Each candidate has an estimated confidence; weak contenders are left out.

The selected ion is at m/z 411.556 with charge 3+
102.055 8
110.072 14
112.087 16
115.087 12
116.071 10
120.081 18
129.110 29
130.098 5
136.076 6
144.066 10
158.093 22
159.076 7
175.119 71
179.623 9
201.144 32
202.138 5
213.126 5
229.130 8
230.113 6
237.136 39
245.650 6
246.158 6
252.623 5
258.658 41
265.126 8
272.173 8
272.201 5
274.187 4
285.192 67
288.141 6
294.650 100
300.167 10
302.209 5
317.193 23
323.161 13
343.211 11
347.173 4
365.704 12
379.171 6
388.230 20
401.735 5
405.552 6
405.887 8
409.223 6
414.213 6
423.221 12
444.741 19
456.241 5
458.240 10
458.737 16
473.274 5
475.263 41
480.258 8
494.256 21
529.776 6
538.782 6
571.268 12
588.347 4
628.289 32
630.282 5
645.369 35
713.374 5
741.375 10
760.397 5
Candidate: RGMKGDTVNVR (very strong, 98%)
Modified residues: none; Calculated mass: 1231.6455 Da; Matched intensity: 28%; Backbone bonds with an ion: 6 of 10; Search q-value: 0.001; Observed mass: 1231.646 Da; Residues whose order the peaks leave open: G2-K4, G5-D6, T7-V8
Peak annotations:
102.055 8 unassigned
110.072 14 unassigned
112.087 16 Imm-R-NH3
115.087 12 unassigned
116.071 10 unassigned
120.081 18 unassigned
129.110 29 unassigned
130.098 5 unassigned
136.076 6 unassigned
144.066 10 unassigned
158.093 22 y1-NH3
159.076 7 unassigned
175.119 71 y1
179.623 9 unassigned
201.144 32 unassigned
202.138 5 unassigned
213.126 5 unassigned
229.130 8 unassigned
230.113 6 unassigned
237.136 39 b4²⁺
245.650 6 unassigned
246.158 6 unassigned
252.623 5 unassigned
258.658 41 unassigned
265.126 8 unassigned
272.173 8 unassigned
272.201 5 unassigned
274.187 4 y2
285.192 67 unassigned
288.141 6 unassigned
294.650 100 unassigned
300.167 10 unassigned
302.209 5 unassigned
317.193 23 unassigned
323.161 13 b6²⁺
343.211 11 unassigned
347.173 4 unassigned
365.704 12 unassigned
379.171 6 unassigned
388.230 20 y3
401.735 5 unassigned
405.552 6 precursor-H2O³⁺
405.887 8 precursor-NH3³⁺
409.223 6 unassigned
414.213 6 b8-H2O²⁺
423.221 12 b8²⁺
444.741 19 unassigned
456.241 5 b4-NH3
458.240 10 unassigned
458.737 16 unassigned
473.274 5 unassigned
475.263 41 unassigned
480.258 8 unassigned
494.256 21 unassigned
529.776 6 b10²⁺
538.782 6 y10²⁺
571.268 12 unassigned
588.347 4 y5
628.289 32 b6-NH3
630.282 5 unassigned
645.369 35 unassigned
713.374 5 unassigned
741.375 10 unassigned
760.397 5 y7

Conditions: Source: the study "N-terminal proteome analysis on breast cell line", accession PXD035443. The material is from Homo sapiens. Sample conditions: material: cells; extract: N-terminal peptide enrichment; fraction: high-pH reversed-phase fraction 04. For digestion, trypsin was used. The instrument in this experiment was Q Exactive; ions were fragmented by HCD.